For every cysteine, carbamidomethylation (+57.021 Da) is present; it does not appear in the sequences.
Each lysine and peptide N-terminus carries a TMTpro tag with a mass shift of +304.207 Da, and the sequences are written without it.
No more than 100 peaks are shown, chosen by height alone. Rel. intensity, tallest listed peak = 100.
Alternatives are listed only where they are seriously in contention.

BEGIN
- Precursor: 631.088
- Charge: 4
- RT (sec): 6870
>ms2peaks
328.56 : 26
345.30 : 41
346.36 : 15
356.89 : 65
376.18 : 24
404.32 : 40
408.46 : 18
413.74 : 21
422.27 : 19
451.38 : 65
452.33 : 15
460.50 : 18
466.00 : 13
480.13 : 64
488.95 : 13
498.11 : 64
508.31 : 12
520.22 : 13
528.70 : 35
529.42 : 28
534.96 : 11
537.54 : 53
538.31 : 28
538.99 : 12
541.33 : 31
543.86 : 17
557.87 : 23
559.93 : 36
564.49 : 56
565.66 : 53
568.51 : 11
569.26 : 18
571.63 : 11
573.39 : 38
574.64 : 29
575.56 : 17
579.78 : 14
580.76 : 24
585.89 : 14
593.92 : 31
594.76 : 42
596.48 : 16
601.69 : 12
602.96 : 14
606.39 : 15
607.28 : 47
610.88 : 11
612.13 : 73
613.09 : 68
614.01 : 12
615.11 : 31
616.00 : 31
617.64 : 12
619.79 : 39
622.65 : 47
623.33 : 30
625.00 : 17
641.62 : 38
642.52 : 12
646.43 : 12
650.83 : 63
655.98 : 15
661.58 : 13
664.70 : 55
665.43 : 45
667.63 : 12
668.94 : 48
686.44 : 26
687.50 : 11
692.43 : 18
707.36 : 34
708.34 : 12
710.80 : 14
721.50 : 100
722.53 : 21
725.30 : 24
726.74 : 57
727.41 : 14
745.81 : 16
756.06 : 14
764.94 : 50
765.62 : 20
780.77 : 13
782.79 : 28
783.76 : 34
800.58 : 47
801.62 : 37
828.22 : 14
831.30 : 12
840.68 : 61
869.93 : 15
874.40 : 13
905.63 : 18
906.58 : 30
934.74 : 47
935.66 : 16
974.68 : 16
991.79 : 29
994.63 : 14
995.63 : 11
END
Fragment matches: {"345.30": "y3 +GLR", "573.39": "y5 +LD", "686.44": "y6 +I", "800.58": "y7 +N", "994.63": "y9 +GH", "612.13": "y11²⁺ +LD", "725.30": "y13²⁺ +LI", "905.63": "y16²⁺ +MDD", "623.33": "y17³⁺ +G", "404.32": "b1 +V", "541.33": "b2 +H", "356.89": "b4²⁺ +NG", "537.54": "b7²⁺ +MDD", "593.92": "b8²⁺ +L", "687.50": "y6 iso1", "995.63": "y9 iso1"}
First choice: VHNGMDDLILDGHNILDGLR
How sure: almost certain
Modified residues: only the fixed ones
Molecular formula: C102[13C]7H178N30[15N]2O34S
Source protein: Golgi SNAP receptor complex member 2 (GOSR2, O14653)
Organism: Homo sapiens

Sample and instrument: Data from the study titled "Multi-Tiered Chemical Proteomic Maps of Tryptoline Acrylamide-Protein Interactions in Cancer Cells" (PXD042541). The sample material stems from Homo sapiens. Sample details: strain: Ramos; material: cells. Proteins were subjected to digestion with trypsin. Ion dissociation was performed by CID. Fragment tolerance: 0.5 m/z.